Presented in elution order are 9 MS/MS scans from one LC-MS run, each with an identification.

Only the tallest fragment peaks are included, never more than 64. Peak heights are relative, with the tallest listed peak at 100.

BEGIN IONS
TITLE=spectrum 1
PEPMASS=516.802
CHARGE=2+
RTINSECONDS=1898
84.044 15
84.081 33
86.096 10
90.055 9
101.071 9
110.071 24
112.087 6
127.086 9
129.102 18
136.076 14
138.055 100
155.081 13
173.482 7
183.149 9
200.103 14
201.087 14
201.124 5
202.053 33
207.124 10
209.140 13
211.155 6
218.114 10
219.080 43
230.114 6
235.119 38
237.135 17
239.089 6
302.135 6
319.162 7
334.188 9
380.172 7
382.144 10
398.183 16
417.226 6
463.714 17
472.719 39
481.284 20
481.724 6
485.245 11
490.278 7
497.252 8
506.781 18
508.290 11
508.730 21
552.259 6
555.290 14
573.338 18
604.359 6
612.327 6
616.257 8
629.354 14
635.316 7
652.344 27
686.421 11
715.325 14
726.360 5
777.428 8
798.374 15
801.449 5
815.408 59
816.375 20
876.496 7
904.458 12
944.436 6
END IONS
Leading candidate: RVAYRPISA
Reliability: fairly high, 90%
Observed mass: 1031.589 Da
Peak annotations: 136.076 (imm. Y) | 629.354 (b5-NH3) | 508.290 (prec-NH3^2+) | 86.096 (imm. L/I) | 90.055 (y1) | 777.428 (y7) | 876.496 (y8) | 490.278 (b4) | 112.087 (imm. R-NH3)
Likely also present: AM(ox)YPHVTQA (2+), giving 218.114 (y2) | 219.080 (b2) | 319.162 (y3) | 382.144 (b3) | 555.290 (y5) | 616.257 (b5) | 652.344 (y6) | 715.325 (b6) | 815.408 (y7) | 816.375 (b7) | 944.436 (b8)

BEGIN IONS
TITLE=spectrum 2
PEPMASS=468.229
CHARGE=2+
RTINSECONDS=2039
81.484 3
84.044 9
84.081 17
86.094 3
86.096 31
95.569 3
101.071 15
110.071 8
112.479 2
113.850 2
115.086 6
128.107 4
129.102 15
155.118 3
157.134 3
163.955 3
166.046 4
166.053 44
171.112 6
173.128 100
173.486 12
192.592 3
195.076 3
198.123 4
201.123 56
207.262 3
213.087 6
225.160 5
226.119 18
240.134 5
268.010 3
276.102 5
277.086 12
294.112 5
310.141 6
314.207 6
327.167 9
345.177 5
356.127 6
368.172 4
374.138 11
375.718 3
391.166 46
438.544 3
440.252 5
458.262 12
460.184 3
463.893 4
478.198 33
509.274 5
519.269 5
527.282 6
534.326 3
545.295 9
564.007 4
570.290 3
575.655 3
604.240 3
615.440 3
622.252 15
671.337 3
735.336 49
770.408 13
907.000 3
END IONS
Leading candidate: TVIGSSPQM(ox)
Reliability: high, 99%
Observed mass: 934.443 Da
Peak annotations: 173.128 (a2) | 201.123 (b2) | 735.336 (y7) | 391.166 (y3) | 166.053 (y1) | 478.198 (y4) | 86.096 (imm. L/I) | 226.119 (internal PQ) | 622.252 (y6) | 101.071 (imm. Q) | 770.408 (b8) | 458.262 (b5) | 277.086 (y2-NH3) | 374.138 (y3-NH3) | 545.295 (b6) | 327.167 (y3-CH4SO) | 84.044 (imm. Q-NH3) | 314.207 (b3) | 527.282 (b6-H2O) | 171.112 (internal IG) | 276.102 (y2-H2O) | 345.177 (internal IGSS) | 294.112 (y2) | 440.252 (b5-H2O) | 198.123 (internal PQ-CO) | 671.337 (y7-CH4SO) | 604.240 (y6-H2O) | 460.184 (y4-H2O)

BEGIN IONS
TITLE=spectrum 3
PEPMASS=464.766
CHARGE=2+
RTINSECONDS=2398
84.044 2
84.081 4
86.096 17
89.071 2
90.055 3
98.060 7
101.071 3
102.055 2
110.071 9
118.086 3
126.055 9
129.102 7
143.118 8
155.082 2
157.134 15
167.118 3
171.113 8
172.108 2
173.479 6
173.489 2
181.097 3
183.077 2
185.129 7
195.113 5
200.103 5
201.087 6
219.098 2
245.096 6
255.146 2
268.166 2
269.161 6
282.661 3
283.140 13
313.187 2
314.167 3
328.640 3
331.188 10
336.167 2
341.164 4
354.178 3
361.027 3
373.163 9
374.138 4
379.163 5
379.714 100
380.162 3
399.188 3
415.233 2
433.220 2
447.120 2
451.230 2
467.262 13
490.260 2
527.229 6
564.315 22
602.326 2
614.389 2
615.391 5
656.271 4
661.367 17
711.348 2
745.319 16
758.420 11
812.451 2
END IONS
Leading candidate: VAPPPPTHL
Reliability: high, 99%
Observed mass: 927.517 Da
Peak annotations: 379.714 (y7^2+) | 564.315 (y5) | 86.096 (imm. L/I) | 661.367 (y6) | 467.262 (y4) | 758.420 (y7) | 331.188 (y6^2+) | 110.071 (imm. H) | 143.118 (a2) | 171.113 (b2) | 269.161 (y2) | 195.113 (internal PP) | 282.661 (y5^2+) | 167.118 (internal PP-CO) | 433.220 (internal PPTH) | 415.233 (y8^2+) | 268.166 (b3) | 336.167 (internal PTH)

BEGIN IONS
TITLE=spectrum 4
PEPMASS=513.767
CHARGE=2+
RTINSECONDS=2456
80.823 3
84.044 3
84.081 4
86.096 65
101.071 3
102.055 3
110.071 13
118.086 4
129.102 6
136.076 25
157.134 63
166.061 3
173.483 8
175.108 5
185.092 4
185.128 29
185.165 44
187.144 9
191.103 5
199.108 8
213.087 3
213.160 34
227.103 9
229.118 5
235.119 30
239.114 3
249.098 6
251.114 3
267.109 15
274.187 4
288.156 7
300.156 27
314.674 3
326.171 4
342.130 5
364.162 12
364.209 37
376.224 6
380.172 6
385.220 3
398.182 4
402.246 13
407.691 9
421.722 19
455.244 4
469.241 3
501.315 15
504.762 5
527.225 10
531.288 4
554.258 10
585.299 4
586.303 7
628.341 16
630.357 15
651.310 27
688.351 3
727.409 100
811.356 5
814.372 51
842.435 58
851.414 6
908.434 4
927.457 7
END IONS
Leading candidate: VLYPHEPTA
Reliability: high, 99%
Observed mass: 1025.519 Da
Peak annotations: 86.096 (imm. L/I) | 814.372 (y7) | 185.165 (a2) | 213.160 (b2) | 651.310 (y6) | 136.076 (imm. Y) | 110.071 (imm. H) | 364.162 (internal PHE) | 554.258 (y5) | 527.225 (internal YPHE) | 407.691 (y7^2+) | 288.156 (y3) | 927.457 (y8) | 376.224 (b3) | 504.762 (prec-H2O^2+) | 191.103 (y2) | 398.182 (internal YPH) | 102.055 (imm. E) | 469.241 (b8^2+) | 84.044 (imm. E-H2O)
Likely also present: AIDPEVQRV (2+), giving 118.086 (y1) | 185.128 (b2) | 274.187 (y2) | 300.156 (b3) | 402.246 (y3) | 501.315 (y4) | 630.357 (y5) | 727.409 (y6) | 842.435 (y7)

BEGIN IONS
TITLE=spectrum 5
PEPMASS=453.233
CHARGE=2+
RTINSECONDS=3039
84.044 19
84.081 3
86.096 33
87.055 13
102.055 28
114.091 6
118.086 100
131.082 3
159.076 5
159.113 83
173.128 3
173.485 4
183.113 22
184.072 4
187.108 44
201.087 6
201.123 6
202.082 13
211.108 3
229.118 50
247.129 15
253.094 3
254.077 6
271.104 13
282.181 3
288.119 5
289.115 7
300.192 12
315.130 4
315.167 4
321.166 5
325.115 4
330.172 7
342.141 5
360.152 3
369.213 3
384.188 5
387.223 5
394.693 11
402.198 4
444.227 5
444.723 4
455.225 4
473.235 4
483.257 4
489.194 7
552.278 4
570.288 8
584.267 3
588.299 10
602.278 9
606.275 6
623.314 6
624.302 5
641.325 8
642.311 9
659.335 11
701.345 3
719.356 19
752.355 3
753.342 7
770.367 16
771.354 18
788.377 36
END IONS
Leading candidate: SVLSNSAEV
Reliability: high, 99%
Observed mass: 904.451 Da
Peak annotations: 118.086 (y1) | 159.113 (a2) | 229.118 (y2-H2O) | 187.108 (b2) | 788.377 (b8) | 86.096 (imm. L/I) | 102.055 (imm. E) | 183.113 (internal LS-H2O) | 719.356 (y7) | 84.044 (imm. E-H2O) | 771.354 (b8-NH3) | 770.367 (b8-H2O) | 247.129 (y2) | 202.082 (internal SN) | 271.104 (internal SNS-H2O) | 87.055 (imm. N) | 300.192 (b3) | 659.335 (b7) | 588.299 (b6) | 642.311 (b7-NH3) | 570.288 (b6-H2O) | 641.325 (b7-H2O) | 289.115 (internal SNS) | 606.275 (y6) | 201.087 (internal AE) | 201.123 (internal LS) | 444.227 (prec-H2O^2+) | 159.076 (internal SA) | 288.119 (internal SAE) | 387.223 (b4) | 483.257 (b5-H2O) | 402.198 (internal LSNS) | 444.723 (prec-NH3^2+) | 184.072 (internal SN-H2O) | 315.167 (internal LSN) | 173.128 (internal LS-CO) | 701.345 (y7-H2O) | 360.152 (internal SNSA) | 282.181 (b3-H2O) | 369.213 (b4-H2O) | 131.082 (internal SA-CO)

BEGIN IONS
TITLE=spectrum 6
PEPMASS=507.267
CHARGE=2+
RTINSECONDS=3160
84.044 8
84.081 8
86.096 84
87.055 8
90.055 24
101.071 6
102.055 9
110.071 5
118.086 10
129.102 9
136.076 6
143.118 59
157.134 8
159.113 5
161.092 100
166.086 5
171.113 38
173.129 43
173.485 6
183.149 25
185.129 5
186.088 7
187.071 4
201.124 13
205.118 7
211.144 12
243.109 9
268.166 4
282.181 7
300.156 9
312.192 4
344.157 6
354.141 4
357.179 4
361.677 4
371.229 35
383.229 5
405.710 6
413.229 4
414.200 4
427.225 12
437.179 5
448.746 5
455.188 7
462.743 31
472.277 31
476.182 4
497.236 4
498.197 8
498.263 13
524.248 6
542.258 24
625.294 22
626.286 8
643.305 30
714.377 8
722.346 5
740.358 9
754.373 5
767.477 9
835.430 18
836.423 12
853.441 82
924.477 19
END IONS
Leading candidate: GLEGGQTPIAA
Reliability: high, 99%
Observed mass: 1012.519 Da
Peak annotations: 161.092 (y2) | 86.096 (imm. L/I) | 853.441 (b9) | 143.118 (a2) | 171.113 (b2) | 371.229 (y4) | 472.277 (y5) | 643.305 (b7) | 183.149 (internal PI-CO) | 90.055 (y1) | 542.258 (b6) | 625.294 (b7-H2O) | 924.477 (b10) | 835.430 (b9-H2O) | 498.263 (prec-H2O^2+) | 836.423 (b9-NH3) | 211.144 (internal PI) | 300.156 (b3) | 102.055 (imm. E) | 740.358 (b8) | 243.109 (internal GGQ) | 157.134 (internal IA-CO) | 714.377 (y8) | 84.044 (imm. E-H2O) | 186.088 (internal GQ) | 282.181 (internal PIA) | 524.248 (b6-H2O) | 344.157 (internal GGQT) | 101.071 (imm. Q) | 185.129 (internal IA) | 722.346 (b8-H2O) | 383.229 (internal TPIA) | 312.192 (internal TPI) | 187.071 (internal EG) | 357.179 (b4) | 414.200 (b5)

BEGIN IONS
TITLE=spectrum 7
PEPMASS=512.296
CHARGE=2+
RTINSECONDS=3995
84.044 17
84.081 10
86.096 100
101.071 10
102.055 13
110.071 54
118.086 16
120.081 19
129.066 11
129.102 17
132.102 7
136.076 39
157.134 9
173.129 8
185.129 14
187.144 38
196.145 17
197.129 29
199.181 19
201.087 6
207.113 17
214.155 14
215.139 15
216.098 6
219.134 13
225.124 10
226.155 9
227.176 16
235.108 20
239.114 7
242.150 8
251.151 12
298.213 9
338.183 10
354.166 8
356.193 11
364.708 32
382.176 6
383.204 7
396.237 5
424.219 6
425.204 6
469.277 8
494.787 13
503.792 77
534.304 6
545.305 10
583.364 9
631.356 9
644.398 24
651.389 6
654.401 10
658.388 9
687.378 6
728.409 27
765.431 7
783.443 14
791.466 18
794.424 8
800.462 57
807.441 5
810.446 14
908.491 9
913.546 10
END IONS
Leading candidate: QIEALLHTV
Reliability: high, 99%
Observed mass: 1022.577 Da
Peak annotations: 86.096 (imm. L/I) | 110.071 (imm. H) | 84.044 (imm. E-H2O) | 118.086 (y1) | 214.155 (a2) | 219.134 (y2) | 102.055 (imm. E) | 356.193 (y3) | 101.071 (a1) | 338.183 (y3-H2O) | 225.124 (b2-NH3) | 298.213 (internal ALL) | 354.166 (b3-NH3) | 242.150 (b2) | 469.277 (y4) | 424.219 (b4-H2O) | 425.204 (b4-NH3)

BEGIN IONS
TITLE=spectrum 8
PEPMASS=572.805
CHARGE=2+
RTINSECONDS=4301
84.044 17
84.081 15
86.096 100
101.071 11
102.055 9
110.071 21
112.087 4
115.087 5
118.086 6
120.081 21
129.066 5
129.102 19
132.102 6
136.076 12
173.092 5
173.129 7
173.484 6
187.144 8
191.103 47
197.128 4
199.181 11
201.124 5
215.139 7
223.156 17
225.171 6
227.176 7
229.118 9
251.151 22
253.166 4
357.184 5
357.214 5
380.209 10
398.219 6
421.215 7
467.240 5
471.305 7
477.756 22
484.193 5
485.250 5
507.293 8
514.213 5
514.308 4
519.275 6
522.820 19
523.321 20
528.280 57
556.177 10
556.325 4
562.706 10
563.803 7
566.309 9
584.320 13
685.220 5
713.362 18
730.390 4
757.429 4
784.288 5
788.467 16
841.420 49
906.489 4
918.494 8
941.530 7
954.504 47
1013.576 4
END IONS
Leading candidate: HLFSVEQITA
Reliability: high, 99%
Observed mass: 1143.595 Da
Peak annotations: 86.096 (imm. L/I) | 528.280 (b9^2+) | 841.420 (b7) | 954.504 (b8) | 191.103 (y2) | 477.756 (b8^2+) | 251.151 (b2) | 120.081 (imm. F) | 110.071 (imm. H) | 713.362 (b6) | 84.044 (imm. E-H2O) | 223.156 (a2) | 584.320 (b5) | 101.071 (imm. Q) | 380.209 (b3-H2O) | 229.118 (internal VE) | 102.055 (imm. E) | 566.309 (b5-H2O) | 187.144 (internal IT-CO) | 563.803 (prec-H2O^2+) | 215.139 (internal IT) | 421.215 (b7^2+) | 398.219 (b3) | 519.275 (b9-H2O^2+) | 201.124 (internal VE-CO) | 357.184 (b6^2+) | 467.240 (b4-H2O) | 485.250 (b4) | 173.092 (y2-H2O) | 556.325 (a5) | 197.128 (internal IT-H2O)

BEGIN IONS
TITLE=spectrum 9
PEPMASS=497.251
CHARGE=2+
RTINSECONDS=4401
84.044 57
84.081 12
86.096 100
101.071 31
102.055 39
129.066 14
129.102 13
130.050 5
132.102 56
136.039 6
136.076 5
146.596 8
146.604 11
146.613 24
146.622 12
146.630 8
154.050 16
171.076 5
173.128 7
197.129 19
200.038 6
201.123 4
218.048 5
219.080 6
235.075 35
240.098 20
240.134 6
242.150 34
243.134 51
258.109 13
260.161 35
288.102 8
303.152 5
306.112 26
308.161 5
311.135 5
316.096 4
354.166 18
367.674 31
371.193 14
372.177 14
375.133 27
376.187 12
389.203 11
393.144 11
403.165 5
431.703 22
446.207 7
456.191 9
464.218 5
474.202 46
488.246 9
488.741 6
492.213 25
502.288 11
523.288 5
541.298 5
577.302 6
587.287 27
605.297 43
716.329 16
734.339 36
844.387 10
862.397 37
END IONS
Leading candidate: SM(ox)ASVLEQL
Reliability: high, 99%
Observed mass: 992.487 Da
Peak annotations: 86.096 (imm. L/I) | 84.044 (imm. E-H2O) | 132.102 (y1) | 243.134 (y2-NH3) | 474.202 (b5-H2O) | 605.297 (b6) | 102.055 (imm. E) | 862.397 (b8) | 734.339 (b7) | 235.075 (b2) | 260.161 (y2) | 242.150 (y2-H2O) | 101.071 (imm. Q) | 375.133 (b4-H2O) | 587.287 (b6-H2O) | 306.112 (b3) | 492.213 (b5) | 240.098 (internal EQ-H2O) | 716.329 (b7-H2O) | 371.193 (y3-H2O) | 372.177 (y3-NH3) | 258.109 (internal EQ) | 393.144 (b4) | 389.203 (y3) | 502.288 (y4) | 844.387 (b8-H2O) | 488.246 (prec-H2O^2+) | 288.102 (b3-H2O) | 577.302 (a6) | 219.080 (internal M(ox)A) | 488.741 (prec-NH3^2+) | 464.218 (a5) | 171.076 (b2-CH4SO) | 541.298 (b6-CH4SO)

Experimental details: Sample source (organism): Homo sapiens. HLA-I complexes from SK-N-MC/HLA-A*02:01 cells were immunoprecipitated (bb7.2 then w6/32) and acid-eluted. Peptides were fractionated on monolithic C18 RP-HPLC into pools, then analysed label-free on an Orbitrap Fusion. Sample details: run type: fraction series; strain: SK-N-MC expressing HLA-A*02:01; material: cells; health: Ewing sarcoma; treatment: interferon gamma; dose: 100 IU/mL; time: 24 h; extract: HLA class I peptides (bb7.2 immunoprecipitation); fraction: 3. The peptides under study were measured in the absence of a protease digestion step. Precursors were fragmented using HCD; instrument: Orbitrap Fusion.